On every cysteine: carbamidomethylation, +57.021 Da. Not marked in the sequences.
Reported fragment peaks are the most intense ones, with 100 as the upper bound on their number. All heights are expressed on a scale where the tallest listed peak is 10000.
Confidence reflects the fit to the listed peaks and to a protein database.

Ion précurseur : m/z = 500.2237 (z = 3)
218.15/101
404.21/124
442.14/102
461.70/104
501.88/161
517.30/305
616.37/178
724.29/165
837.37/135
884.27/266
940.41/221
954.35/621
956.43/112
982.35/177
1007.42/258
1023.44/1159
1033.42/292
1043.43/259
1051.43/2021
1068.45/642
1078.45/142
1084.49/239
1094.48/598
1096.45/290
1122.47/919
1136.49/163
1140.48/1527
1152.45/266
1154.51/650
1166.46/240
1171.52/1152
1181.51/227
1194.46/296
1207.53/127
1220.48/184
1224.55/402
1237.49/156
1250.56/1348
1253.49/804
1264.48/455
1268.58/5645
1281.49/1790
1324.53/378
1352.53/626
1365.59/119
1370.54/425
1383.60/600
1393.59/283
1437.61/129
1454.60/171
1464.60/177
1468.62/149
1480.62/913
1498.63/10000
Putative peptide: unknown
Observed mass: 1497.649 Da

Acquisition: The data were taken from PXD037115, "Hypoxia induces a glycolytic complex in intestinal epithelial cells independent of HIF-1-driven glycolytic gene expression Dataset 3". Organism of origin: Homo sapiens. Conditions of this sample: strain: Caco-2; material: cells. Protein digestion was performed with trypsin. Acquired on Q Exactive. Fragment m/z values are singly charged equivalents where a charge could be assigned, and as recorded otherwise.